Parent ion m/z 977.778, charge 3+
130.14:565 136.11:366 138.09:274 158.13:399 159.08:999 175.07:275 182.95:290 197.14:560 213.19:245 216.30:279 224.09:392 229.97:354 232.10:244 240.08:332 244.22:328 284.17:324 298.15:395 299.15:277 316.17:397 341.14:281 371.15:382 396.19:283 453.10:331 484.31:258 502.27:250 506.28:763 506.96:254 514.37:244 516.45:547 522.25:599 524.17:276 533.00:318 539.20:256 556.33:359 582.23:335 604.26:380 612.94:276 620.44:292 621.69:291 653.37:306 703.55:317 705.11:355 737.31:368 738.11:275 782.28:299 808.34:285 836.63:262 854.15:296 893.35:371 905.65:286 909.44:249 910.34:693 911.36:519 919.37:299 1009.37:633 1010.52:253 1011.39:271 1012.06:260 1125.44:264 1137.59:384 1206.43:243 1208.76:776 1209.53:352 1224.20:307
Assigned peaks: -
Candidate: no confident match

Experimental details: The biological source of the sample is Mus musculus. Mass spectrometer: Orbitrap Fusion Lumos. The fragment scans are low resolution (about ±0.5 m/z).